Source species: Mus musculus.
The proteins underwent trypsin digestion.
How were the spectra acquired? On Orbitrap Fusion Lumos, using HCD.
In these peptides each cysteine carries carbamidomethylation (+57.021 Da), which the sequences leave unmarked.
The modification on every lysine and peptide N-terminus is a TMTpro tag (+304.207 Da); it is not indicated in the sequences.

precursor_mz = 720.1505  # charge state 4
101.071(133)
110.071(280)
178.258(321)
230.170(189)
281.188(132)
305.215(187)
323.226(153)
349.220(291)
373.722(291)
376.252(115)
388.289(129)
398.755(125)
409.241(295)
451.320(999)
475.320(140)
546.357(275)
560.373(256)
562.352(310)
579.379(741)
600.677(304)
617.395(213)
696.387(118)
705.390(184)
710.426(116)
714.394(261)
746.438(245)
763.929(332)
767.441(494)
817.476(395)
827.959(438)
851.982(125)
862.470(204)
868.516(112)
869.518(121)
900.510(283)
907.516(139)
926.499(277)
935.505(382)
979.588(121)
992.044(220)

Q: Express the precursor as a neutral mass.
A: Neutral mass: 2876.573 Da; formula: (m/z − 1.00728) × 4.

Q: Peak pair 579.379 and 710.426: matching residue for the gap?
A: gap=131.047; residue=methionine (M); residue mass=131.040

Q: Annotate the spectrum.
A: imm Q (101.071); imm H (110.071); intact tag (305.215); b1 (376.252); y1 (451.320); b2 (475.320); b3 (546.357); y2-NH3 (562.352); y2 (579.379); b4 (617.395); b12-H2O 2+ (705.390); y3 (710.426); b12 2+ (714.394); b5 (746.438); b13 2+ (763.929); y4 (767.441); b6 (817.476); b14 2+ (827.959); b15-H2O 2+ (862.470); b16-H2O 2+ (926.499); b16 2+ (935.505); b17 2+ (992.044)

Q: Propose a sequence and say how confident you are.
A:
1. AVAAEALSTATHVQSQLQGMQK - 0.99

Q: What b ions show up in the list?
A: b1, b2, b3, b4, b5, b6, b12, b13, b14, b16 and b17.